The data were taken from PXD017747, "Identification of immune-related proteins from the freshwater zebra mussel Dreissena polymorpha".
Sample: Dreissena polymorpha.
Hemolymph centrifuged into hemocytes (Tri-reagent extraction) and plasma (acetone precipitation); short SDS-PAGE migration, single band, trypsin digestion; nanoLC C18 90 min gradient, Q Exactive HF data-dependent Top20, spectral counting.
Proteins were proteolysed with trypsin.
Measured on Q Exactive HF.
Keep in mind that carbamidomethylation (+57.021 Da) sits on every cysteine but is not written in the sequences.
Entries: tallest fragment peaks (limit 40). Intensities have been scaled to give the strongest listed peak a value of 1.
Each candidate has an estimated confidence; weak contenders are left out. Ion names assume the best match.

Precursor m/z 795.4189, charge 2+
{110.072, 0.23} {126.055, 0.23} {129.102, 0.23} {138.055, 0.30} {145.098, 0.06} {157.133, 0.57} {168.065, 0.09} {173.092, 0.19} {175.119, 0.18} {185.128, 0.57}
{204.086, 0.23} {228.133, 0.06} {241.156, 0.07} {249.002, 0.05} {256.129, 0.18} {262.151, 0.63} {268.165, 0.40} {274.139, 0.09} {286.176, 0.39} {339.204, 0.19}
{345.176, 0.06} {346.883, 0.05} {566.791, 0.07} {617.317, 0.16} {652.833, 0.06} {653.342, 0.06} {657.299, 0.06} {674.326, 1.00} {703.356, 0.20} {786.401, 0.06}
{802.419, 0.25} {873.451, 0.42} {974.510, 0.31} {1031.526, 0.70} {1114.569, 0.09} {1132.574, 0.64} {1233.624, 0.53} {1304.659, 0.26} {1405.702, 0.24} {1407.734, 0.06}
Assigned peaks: 175.119 (y_1), 262.151 (y_2), 674.326 (y_5), 802.419 (y_6), 873.451 (y_7), 974.510 (y_8), 1031.526 (y_9), 1132.574 (y_10), 566.791 (y_10++), 1233.624 (y_11), 617.317 (y_11++), 1304.659 (y_12), 652.833 (y_12++), 1405.702 (y_13), 703.356 (y_13++), 185.128 (b_2), 286.176 (b_3), 657.299 (y_5-NH3), 1114.569 (y_10-H2O), 268.165 (b_3-H2O), 339.204 (b_4-H2O), 157.133 (a_2), 145.098 (TA-CO internal), 173.092 (TA internal), 256.129 (TAT-H2O internal), 274.139 (TAT internal)
Peptide: AITATTGTAKPWESR (99%)
Calculated monoisotopic mass: 1588.8209 Da; Mass error: +1.5 ppm; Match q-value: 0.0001; Protein: Uncharacterized protein (DPMN_036568, A0A9D4M9N4); Order not fixed by the main ion series: A1-I2, P11-E13